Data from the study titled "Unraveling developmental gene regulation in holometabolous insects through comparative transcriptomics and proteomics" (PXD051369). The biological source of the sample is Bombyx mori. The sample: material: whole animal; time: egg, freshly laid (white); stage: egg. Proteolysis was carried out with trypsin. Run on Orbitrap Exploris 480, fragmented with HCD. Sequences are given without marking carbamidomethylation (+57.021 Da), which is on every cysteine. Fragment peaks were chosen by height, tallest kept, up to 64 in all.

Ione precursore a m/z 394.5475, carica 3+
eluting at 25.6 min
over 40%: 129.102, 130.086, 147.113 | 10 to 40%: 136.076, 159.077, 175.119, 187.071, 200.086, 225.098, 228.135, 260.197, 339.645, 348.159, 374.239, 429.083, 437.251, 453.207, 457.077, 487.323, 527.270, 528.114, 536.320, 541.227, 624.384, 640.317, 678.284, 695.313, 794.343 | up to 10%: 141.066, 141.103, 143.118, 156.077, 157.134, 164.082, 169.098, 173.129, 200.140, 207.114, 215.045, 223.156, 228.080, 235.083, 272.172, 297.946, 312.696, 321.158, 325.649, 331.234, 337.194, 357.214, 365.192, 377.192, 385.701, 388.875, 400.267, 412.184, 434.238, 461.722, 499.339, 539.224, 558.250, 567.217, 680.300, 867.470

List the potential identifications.
KGENEHINLK
Confidence: very high

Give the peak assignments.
[(147.113, "y1"), (260.197, "y2"), (374.239, "y3"), (487.323, "y4"), (624.384, "y5"), (312.696, "y5++"), (867.470, "y7"), (434.238, "y7++"), (527.270, "y9++"), (558.250, "b5"), (695.313, "b6"), (348.159, "b6++"), (461.722, "b8++"), (129.102, "y1-H2O"), (130.086, "y1-NH3"), (357.214, "y3-NH3"), (169.098, "b2-NH3"), (412.184, "b4-NH3"), (541.227, "b5-NH3"), (678.284, "b6-NH3"), (339.645, "b6-NH3++"), (453.207, "b8-NH3++"), (388.875, "precursor-NH3+++"), (365.192, "HIN internal")]

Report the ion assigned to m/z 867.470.
The signal at m/z 867.470 corresponds to y7, namely the last 7 residues (NEHINLK), charge 1+.

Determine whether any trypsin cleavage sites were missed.
1 missed: after K1.